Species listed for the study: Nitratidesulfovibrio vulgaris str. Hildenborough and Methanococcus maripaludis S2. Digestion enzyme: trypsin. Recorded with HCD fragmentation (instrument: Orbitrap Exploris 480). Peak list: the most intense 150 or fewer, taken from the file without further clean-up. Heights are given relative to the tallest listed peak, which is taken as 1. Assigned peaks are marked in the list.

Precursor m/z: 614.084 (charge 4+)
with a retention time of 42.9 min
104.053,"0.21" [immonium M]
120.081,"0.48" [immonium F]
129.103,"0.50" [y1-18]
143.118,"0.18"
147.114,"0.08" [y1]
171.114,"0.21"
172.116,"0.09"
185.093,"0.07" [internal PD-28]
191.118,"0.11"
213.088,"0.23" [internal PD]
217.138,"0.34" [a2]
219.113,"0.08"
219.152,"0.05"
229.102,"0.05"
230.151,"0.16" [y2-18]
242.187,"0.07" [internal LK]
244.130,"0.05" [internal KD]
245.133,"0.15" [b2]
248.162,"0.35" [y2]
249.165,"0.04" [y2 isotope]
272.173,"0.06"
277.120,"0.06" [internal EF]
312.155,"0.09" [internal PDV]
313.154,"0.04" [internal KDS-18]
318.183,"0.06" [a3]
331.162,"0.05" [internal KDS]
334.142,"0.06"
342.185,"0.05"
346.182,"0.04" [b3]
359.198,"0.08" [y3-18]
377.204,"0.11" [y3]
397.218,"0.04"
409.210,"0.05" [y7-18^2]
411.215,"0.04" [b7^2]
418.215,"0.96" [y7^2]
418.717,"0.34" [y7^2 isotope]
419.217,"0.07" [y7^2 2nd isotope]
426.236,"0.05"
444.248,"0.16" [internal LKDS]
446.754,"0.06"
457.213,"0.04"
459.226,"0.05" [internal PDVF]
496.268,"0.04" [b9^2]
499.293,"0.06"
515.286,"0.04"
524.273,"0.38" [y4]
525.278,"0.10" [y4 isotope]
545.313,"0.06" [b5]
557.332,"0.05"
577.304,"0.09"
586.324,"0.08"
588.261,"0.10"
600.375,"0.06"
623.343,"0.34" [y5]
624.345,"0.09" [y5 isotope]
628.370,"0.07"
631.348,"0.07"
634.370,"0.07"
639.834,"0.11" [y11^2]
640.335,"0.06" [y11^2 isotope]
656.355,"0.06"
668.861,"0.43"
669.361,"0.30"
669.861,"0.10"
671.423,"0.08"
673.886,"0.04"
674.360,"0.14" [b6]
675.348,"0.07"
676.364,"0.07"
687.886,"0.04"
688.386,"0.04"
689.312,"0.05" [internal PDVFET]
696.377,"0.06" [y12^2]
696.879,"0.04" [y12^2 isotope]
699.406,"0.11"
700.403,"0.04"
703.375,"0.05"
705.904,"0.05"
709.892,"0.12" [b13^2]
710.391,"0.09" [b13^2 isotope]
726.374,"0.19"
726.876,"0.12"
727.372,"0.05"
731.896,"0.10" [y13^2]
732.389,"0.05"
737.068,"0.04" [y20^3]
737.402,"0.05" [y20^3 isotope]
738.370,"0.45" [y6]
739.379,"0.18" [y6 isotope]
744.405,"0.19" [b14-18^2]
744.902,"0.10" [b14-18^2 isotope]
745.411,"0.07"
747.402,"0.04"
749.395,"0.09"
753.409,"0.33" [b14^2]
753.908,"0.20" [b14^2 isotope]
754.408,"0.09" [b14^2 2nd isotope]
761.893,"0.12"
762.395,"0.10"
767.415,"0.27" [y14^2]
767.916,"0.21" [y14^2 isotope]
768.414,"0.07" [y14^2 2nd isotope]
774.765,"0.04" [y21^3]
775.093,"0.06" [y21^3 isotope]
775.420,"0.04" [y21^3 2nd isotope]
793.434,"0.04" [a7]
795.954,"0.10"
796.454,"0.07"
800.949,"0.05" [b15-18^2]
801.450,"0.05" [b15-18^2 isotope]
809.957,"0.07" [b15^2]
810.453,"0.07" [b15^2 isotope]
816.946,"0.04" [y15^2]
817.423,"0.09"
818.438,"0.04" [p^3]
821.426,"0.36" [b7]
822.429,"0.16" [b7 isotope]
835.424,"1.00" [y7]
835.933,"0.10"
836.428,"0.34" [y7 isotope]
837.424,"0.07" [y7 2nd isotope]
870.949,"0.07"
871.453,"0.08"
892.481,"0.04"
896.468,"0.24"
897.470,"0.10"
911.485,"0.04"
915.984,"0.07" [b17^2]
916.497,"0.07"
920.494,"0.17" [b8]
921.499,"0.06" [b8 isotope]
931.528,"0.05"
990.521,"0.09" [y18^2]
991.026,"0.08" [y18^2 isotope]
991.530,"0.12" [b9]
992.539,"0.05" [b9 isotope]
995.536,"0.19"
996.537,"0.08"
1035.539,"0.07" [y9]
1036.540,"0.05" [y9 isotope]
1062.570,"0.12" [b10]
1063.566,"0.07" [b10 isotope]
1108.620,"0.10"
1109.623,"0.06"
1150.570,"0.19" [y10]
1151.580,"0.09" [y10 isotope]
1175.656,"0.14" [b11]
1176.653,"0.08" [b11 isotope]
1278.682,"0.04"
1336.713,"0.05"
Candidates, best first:
1. MLTKAEFVAALKDSLPDVFETK, probability 0.99
Chemical formula: C112H181N25O34S
Backbone bonds with an ion: 21 of 21
Precursor neutral mass: 2452.307 Da
Residues the ladder does not order: none
Further peaks fit a co-eluting peptide: VAFADPMLVFDFSKPR, charge 3, m/z 613.99; its peaks: b2 171.114, y2 272.173, y5 634.370, y6 749.395, y7 896.468, y8 995.536, y9 1108.620, y11 1336.713